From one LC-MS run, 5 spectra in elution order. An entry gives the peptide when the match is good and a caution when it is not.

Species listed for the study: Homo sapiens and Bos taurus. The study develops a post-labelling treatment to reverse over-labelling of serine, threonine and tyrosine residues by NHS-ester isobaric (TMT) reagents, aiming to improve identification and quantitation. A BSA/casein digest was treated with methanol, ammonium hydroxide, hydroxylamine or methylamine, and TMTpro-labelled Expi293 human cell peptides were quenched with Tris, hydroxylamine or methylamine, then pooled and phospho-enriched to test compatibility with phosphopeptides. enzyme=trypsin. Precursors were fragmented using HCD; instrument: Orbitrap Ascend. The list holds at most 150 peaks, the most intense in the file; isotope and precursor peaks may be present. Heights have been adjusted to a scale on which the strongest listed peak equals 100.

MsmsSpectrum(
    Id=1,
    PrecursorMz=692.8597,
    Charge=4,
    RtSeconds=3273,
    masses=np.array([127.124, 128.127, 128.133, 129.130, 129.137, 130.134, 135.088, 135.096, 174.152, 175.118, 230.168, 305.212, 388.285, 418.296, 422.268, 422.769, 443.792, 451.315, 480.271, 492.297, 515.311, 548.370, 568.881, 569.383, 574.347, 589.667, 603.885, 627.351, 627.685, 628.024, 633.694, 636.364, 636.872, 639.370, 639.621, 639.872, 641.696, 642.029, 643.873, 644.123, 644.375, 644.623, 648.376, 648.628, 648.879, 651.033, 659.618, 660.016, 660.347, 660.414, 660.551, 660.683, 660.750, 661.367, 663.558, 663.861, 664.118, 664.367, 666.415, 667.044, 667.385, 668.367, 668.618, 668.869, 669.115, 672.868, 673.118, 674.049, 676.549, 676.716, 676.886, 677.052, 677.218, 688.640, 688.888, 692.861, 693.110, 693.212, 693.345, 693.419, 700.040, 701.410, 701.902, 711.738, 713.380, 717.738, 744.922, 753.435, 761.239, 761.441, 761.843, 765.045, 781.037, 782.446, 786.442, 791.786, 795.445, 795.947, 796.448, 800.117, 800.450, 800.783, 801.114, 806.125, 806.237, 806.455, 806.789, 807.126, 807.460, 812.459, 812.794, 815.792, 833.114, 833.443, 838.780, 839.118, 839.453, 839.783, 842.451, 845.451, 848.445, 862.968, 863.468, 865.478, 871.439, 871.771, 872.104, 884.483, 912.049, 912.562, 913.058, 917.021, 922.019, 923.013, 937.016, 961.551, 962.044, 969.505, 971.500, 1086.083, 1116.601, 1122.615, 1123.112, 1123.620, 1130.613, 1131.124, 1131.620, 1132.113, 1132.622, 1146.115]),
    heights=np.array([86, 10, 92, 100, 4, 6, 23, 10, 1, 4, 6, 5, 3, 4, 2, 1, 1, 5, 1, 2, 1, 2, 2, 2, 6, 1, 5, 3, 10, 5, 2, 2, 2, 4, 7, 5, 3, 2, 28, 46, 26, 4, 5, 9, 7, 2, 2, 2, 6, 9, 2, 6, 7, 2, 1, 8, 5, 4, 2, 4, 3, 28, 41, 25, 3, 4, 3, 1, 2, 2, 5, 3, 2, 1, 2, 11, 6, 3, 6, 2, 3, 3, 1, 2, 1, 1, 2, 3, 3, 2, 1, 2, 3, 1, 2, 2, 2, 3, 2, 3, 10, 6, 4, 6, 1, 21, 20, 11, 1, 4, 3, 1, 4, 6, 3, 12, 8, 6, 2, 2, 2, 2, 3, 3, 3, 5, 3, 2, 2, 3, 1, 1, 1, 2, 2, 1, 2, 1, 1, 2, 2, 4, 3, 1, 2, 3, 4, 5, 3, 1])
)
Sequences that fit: {"[TMTpro]-LSS[Phospho]LRAS[Phospho]TSK[TMTpro]SESSQK[TMTpro]": "very weak", "[TMTpro]-LS[Phospho]SLRAS[Phospho]TSK[TMTpro]SESSQK[TMTpro]": "very weak", "[TMTpro]-LSS[Phospho]LRAST[Phospho]SK[TMTpro]SESSQK[TMTpro]": "very weak", "[TMTpro]-LS[Phospho]SLRAST[Phospho]SK[TMTpro]SESSQK[TMTpro]": "very weak"}
These differ only in where the modification sits.
Assigned peaks (first sequence): y1+ (451.315); y4+ (753.435); y6+ (969.505); y7++ (701.410); y8++ (744.922); y9++ (795.445); b1+ (418.296); y9-H2O++ (786.442); y11-H3PO4++ (865.478); b3-H3PO4+ (574.347); b5-H3PO4++ (422.268); prec-H3PO4++++ (668.367); prec++++ (692.861); whole tag (305.212); reporter ion (127.124); reporter ion (128.127); reporter ion (128.133); reporter ion (129.130); reporter ion (129.137); reporter ion (130.134); b5-H3PO4++ isotope (422.769); prec-H3PO4++++ isotope (668.618); prec-H3PO4++++ 2nd isotope (668.869); prec-H3PO4++++ 3rd isotope (669.115); prec++++ isotope (693.110); y9++ isotope (795.947); y9++ 2nd isotope (796.448)

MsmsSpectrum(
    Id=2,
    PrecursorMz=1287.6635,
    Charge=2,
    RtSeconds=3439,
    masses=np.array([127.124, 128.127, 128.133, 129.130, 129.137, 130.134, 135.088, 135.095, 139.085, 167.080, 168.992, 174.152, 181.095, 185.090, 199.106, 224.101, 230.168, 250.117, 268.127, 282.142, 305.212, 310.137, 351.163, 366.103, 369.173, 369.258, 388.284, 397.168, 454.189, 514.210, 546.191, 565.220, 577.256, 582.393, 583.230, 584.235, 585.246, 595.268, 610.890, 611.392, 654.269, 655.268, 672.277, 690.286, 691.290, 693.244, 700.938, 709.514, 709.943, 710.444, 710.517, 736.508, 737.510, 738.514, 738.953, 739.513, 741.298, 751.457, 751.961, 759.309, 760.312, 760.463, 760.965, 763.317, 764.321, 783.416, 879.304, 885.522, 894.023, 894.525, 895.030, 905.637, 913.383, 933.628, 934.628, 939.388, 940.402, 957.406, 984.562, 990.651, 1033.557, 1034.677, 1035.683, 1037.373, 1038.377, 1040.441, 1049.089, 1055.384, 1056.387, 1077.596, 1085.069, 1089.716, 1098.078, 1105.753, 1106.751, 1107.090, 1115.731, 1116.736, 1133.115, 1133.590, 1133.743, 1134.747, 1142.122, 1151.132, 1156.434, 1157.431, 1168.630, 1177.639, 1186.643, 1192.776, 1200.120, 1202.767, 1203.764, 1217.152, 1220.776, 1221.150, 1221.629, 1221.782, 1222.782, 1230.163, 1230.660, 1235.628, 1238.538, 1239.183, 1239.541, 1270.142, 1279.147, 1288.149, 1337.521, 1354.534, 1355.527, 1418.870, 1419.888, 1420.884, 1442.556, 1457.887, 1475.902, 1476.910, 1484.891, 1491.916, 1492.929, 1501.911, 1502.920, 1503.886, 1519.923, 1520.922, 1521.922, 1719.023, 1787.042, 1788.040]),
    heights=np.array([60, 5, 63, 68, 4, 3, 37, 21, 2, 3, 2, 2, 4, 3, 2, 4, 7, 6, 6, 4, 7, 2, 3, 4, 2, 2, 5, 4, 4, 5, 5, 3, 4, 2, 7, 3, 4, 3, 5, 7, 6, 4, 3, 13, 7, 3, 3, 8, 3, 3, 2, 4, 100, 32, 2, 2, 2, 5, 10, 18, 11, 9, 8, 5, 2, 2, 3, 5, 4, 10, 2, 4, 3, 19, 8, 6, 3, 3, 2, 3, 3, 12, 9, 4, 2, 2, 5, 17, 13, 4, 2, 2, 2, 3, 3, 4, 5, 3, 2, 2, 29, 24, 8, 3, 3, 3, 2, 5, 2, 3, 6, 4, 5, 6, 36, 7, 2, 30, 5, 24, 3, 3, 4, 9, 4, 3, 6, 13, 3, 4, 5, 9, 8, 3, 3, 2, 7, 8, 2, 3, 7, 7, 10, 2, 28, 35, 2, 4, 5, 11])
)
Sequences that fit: {"[TMTpro]-K[TMTpro]PVTVSPTTPTS[Phospho]PTEGEAS": "very strong"}
Formula: C96[13C]14H183N22[15N]4O41P
Intensity explained: 66%
Assigned peaks: y7+ (690.286); y10+ (1055.384); y11+ (1156.434); y13+ (1354.534); b1+ (737.510); b3+ (933.628); b4+ (1034.677); b5+ (1133.743); b6+ (1220.776); b8+ (1418.870); b9+ (1519.923); b9++ (760.463); y7-H2O+ (672.277); y8-H3PO4+ (759.309); y10-H3PO4+ (957.406); y10-H2O+ (1037.373); b5-H2O+ (1115.731); b6-H2O+ (1202.767); b9-H2O+ (1501.911); b9-H2O++ (751.457); b12-H3PO4+ (1787.042); b12-H3PO4++ (894.023); b14-NH3++ (1033.557); b15-NH3++ (1098.078); a1+ (709.514); a3+ (905.637); a5+ (1105.753); a6+ (1192.776); prec-NH3++ (1279.147); internal-SP-H2O (167.080); internal-PT-H2O (181.095); internal-SP (185.090); internal-PT (199.106); internal-PTS[Phospho] (366.103); internal-PTEGE (514.210); internal-PTEGEA (585.246); internal-PTS[Phospho]PTE (693.244); whole tag (305.212); reporter ion (127.124); reporter ion (128.127); reporter ion (128.133); reporter ion (129.130); reporter ion (129.137); reporter ion (130.134); y7+ isotope (691.290); a1+ isotope (710.517); b1+ isotope (738.514); b1+ 2nd isotope (739.513); y8-H3PO4+ isotope (760.312); b9++ isotope (760.965); b3+ isotope (934.628); b4+ isotope (1035.683); y10-H2O+ isotope (1038.377); y10+ isotope (1056.387); a5+ isotope (1106.751); b5-H2O+ isotope (1116.736); b5+ isotope (1134.747); y11+ isotope (1157.431); b6-H2O+ isotope (1203.764); b6+ isotope (1221.782); b6+ 2nd isotope (1222.782); y13+ isotope (1355.527); b9-H2O+ isotope (1502.920); b9+ isotope (1520.922); b9+ 2nd isotope (1521.922)

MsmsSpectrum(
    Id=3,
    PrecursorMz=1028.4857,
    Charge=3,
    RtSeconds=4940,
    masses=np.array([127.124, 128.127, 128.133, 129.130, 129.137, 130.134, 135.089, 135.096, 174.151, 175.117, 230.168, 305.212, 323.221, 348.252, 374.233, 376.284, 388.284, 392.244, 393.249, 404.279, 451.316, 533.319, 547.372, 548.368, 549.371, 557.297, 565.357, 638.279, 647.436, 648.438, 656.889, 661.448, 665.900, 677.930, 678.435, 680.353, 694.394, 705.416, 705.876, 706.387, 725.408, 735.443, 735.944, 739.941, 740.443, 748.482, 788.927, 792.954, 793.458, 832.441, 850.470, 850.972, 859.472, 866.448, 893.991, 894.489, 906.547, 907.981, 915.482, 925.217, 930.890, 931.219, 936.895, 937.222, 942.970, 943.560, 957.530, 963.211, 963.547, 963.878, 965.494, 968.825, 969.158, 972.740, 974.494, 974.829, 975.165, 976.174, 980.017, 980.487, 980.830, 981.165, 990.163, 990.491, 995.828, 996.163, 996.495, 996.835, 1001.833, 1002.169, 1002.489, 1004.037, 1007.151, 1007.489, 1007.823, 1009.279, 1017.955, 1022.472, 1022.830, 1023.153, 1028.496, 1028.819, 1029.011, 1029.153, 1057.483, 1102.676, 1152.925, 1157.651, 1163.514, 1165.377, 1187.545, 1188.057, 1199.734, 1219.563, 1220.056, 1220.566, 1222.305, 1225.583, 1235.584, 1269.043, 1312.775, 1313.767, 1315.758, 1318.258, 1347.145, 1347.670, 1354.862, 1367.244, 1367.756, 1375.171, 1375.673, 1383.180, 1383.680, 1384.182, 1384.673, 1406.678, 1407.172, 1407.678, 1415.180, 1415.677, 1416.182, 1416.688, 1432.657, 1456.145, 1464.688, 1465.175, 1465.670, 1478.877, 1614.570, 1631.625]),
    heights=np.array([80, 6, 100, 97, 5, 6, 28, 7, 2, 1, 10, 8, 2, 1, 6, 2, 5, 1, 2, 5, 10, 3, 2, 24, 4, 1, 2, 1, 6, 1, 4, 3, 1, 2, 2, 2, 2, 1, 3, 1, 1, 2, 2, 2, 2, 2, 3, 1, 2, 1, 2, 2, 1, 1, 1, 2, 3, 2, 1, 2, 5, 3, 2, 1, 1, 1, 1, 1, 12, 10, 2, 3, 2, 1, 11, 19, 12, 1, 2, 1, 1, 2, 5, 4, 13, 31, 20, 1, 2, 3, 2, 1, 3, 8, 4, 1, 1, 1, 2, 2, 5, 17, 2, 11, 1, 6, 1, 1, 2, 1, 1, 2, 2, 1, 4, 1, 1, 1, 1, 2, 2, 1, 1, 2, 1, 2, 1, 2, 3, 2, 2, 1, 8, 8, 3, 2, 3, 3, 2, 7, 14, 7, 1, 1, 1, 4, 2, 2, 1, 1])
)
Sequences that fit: {"[TMTpro]-VEM[Oxidation]YS[Phospho]GSDDDDDFNK[TMTpro]LPK[TMTpro]": "weak", "[TMTpro]-VEM[Oxidation]Y[Phospho]SGSDDDDDFNK[TMTpro]LPK[TMTpro]": "very weak", "[TMTpro]-VEM[Oxidation]YSGS[Phospho]DDDDDFNK[TMTpro]LPK[TMTpro]": "very weak"}
These differ only in where the modification sits.
Assigned peaks (first sequence): y1+ (451.316); y2+ (548.368); y3+ (661.448); y4++ (547.372); y6+ (1354.862); y6++ (677.930); y7++ (735.443); y8++ (792.954); y9++ (850.470); y10++ (907.981); y11++ (965.494); b1+ (404.279); b2+ (533.319); b3+ (680.353); b11+ (1614.570); b12-H3PO4+ (1631.625); b16-H3PO4++ (1219.563); a1+ (376.284); prec-H3PO4+++ (995.828); prec-CH4SO+++ (1007.151); prec-H2O+++ (1022.472); whole tag (305.212); reporter ion (127.124); reporter ion (128.127); reporter ion (128.133); reporter ion (129.130); reporter ion (129.137); reporter ion (130.134); y2+ isotope (549.371); y6++ isotope (678.435); y7++ isotope (735.944); y8++ isotope (793.458); y9++ isotope (850.972); prec-H3PO4+++ isotope (996.163); prec-H3PO4+++ 2nd isotope (996.495); prec-H3PO4+++ 3rd isotope (996.835); prec-CH4SO+++ isotope (1007.489); prec-CH4SO+++ 2nd isotope (1007.823)

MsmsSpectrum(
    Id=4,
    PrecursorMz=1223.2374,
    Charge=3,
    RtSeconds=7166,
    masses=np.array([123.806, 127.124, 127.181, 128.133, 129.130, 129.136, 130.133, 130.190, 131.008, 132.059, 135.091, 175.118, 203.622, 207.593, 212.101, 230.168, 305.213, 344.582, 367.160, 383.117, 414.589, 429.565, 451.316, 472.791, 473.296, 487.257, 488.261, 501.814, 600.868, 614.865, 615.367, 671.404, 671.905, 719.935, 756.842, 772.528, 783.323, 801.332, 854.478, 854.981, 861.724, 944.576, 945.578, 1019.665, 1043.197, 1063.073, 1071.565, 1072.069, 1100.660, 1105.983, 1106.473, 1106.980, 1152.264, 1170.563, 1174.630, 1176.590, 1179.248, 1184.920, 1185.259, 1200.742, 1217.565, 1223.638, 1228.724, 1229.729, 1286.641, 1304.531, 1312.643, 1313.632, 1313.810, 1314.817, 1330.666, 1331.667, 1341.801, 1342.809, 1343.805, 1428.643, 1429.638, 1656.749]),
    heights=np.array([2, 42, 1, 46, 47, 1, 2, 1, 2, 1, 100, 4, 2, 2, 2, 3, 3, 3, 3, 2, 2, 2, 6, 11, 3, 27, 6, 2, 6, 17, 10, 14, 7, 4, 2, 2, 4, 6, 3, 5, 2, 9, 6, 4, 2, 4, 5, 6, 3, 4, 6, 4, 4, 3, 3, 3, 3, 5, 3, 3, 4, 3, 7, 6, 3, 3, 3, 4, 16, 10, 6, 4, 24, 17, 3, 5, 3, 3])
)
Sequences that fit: {"[TMTpro]-RVVLGDGVQLPPGDYSTT[Phospho]PGGTLFSTT[Phospho]PGGTR": "weak", "[TMTpro]-RVVLGDGVQLPPGDYSTT[Phospho]PGGTLFS[Phospho]TTPGGTR": "very weak", "[TMTpro]-RVVLGDGVQLPPGDYS[Phospho]TTPGGTLFSTT[Phospho]PGGTR": "very weak", "[TMTpro]-RVVLGDGVQLPPGDYSTT[Phospho]PGGTLFST[Phospho]TPGGTR": "very weak"}
These differ only in where the modification sits.
Assigned peaks (first sequence): y1+ (175.118); y5+ (487.257); y14+ (1428.643); b4+ (772.528); b6+ (944.576); b6++ (472.791); b8+ (1100.660); b9+ (1228.724); b9++ (614.865); b10+ (1341.801); b10++ (671.404); b11++ (719.935); b14++ (854.478); y12-H3PO4+ (1176.590); y14-H3PO4+ (1330.666); b18-H3PO4++ (1071.565); a10+ (1313.810); internal-PGG (212.101); internal-PPGD (367.160); whole tag (305.213); reporter ion (127.124); reporter ion (128.133); reporter ion (129.130); reporter ion (129.136); reporter ion (130.133); b6++ isotope (473.296); y5+ isotope (488.261); b9++ isotope (615.367); b10++ isotope (671.905); b14++ isotope (854.981); b6+ isotope (945.578); b18-H3PO4++ isotope (1072.069); b9+ isotope (1229.729); a10+ isotope (1314.817); y14-H3PO4+ isotope (1331.667); b10+ isotope (1342.809); b10+ 2nd isotope (1343.805); y14+ isotope (1429.638)

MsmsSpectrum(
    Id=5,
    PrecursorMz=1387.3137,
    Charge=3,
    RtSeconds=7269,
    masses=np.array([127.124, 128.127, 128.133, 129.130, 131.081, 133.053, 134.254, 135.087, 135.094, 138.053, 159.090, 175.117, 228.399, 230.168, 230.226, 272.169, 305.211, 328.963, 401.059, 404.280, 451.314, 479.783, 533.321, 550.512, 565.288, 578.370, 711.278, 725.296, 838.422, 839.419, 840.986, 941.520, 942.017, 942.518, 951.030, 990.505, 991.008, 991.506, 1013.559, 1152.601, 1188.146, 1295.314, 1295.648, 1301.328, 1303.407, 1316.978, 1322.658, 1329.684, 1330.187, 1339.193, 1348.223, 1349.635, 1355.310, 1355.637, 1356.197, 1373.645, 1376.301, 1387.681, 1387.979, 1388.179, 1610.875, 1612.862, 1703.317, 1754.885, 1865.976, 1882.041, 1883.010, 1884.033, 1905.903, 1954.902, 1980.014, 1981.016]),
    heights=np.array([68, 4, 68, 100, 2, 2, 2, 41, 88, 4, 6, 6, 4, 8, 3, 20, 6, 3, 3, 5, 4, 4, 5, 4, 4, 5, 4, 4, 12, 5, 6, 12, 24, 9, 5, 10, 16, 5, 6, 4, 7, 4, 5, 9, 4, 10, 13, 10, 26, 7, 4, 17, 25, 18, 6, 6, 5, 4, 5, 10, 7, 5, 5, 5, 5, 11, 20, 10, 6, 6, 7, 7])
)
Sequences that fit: {"[TMTpro]-VEM[Oxidation]GTS[Phospho]SQNDVDMSWIPQETLNQINK[TMTpro]AS[Phospho]PR": "weak", "[TMTpro]-VEM[Oxidation]GTSS[Phospho]QNDVDMSWIPQETLNQINK[TMTpro]AS[Phospho]PR": "weak"}
These differ only in where the modification sits.
Assigned peaks (first sequence): y1+ (175.117); y2+ (272.169); y12+ (1754.885); y14+ (1980.014); y14++ (990.505); b1+ (404.280); b2+ (533.321); b5+ (838.422); y6-H3PO4++ (479.783); y7-NH3+ (1152.601); y14-H3PO4+ (1882.041); y14-H3PO4++ (941.520); imm. W (159.090); whole tag (305.211); reporter ion (127.124); reporter ion (128.127); reporter ion (128.133); reporter ion (129.130); b5+ isotope (839.419); y14-H3PO4++ isotope (942.017); y14-H3PO4++ 2nd isotope (942.518); y14++ isotope (991.008); y14++ 2nd isotope (991.506); y14+ isotope (1981.016)